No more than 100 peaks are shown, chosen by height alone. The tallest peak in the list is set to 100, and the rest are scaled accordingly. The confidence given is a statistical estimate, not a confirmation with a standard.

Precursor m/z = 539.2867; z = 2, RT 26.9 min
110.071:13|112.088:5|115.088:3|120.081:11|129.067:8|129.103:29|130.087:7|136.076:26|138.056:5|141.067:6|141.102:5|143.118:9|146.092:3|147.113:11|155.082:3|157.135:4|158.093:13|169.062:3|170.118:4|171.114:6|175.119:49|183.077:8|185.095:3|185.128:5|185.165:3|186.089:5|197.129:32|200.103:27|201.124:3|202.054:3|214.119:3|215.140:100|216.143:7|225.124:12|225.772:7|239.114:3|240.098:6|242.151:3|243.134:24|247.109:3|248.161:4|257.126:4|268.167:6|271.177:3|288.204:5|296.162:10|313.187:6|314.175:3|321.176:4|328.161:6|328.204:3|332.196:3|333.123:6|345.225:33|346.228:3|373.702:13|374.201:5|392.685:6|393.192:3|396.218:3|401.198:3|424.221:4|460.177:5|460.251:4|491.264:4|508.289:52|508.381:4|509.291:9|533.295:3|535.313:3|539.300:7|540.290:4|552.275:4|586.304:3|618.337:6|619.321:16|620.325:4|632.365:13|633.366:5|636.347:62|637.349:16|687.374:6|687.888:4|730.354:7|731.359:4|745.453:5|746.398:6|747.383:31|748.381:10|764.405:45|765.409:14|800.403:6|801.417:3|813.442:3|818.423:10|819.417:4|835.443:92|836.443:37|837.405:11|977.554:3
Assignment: ELAQQYGIR
ID confidence: 99%
Mods: none; Formula: C47H76N14O15; Monoisotopic mass: 1076.5615 Da; Share of listed intensity explained: 68%; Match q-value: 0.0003; Order not shown by the fragments: E1-L2
Peak labels: 175.119 = y1 | 288.204 = y2 | 345.225 = y3 | 508.289 = y4 | 636.347 = y5 | 764.405 = y6 | 835.443 = y7 | 243.134 = b2 | 314.175 = b3 | 158.093 = y1-NH3 | 271.177 = y2-NH3 | 491.264 = y4-NH3 | 619.321 = y5-NH3 | 747.383 = y6-NH3 | 818.423 = y7-NH3 | 225.124 = b2-H2O | 296.162 = b3-H2O | 424.221 = b4-H2O | 552.275 = b5-H2O | 215.140 = a2 | 143.118 = int(GI-CO) | 157.135 = int(LA-CO) | 171.114 = int(GI) | 185.128 = int(LA) | 200.103 = int(AQ) | 257.126 = int(QQ) | 313.187 = int(LAQ) | 328.161 = int(AQQ) | 112.088 = R-NH3 immonium | 136.076 = Y immonium | 216.143 = a2 iso1 | 346.228 = y3 iso1 | 509.291 = y4 iso1 | 620.325 = y5-NH3 iso1 | 637.349 = y5 iso1 | 748.381 = y6-NH3 iso1 | 765.409 = y6 iso1 | 836.443 = y7 iso1

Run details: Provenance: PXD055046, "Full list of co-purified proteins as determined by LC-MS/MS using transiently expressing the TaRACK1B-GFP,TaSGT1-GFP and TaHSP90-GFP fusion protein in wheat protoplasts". The sample derives from Triticum aestivum. Recorded for this sample: material: protoplasts; genotype: transient expression of TaSGT1-GFP; treatment: bait TaSGT1-GFP; time: 16 h after transfection; extract: immunoprecipitation eluate. The digestion used trypsin. The spectra were recorded with HCD fragmentation.